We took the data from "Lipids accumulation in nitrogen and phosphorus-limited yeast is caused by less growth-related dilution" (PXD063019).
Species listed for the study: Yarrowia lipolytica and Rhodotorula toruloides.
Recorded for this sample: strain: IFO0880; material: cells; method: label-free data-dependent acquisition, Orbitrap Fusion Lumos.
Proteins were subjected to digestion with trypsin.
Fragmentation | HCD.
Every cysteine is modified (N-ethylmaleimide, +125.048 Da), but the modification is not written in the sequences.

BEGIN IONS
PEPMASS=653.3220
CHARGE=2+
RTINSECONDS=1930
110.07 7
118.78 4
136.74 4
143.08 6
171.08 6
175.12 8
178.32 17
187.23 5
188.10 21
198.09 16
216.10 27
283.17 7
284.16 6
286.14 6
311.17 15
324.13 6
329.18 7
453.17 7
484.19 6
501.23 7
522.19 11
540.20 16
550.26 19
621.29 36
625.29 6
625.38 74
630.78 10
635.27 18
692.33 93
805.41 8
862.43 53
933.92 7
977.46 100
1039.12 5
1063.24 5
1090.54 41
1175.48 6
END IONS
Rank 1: NTIDGIAASSSNR
Posterior probability: 99%
Mods: none
Formula: C51H88N18O22
Theoretical neutral mass: 1304.6321 Da
Precursor mass error: -2.0 ppm
Intensity explained: 65%
Backbone bonds with an ion: 8 of 12
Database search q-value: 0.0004
Stretches of unproven order: N1-T2, S9-N12
Peak identities:
  175.12 y1
  550.26 y5
  621.29 y6
  692.33 y7
  862.43 y9
  977.46 y10
  1090.54 y11
  216.10 b2
  329.18 b3
  501.23 b5
  198.09 b2-H2O
  311.17 b3-H2O
  188.10 a2
  143.08 internal AA
  286.14 internal IDG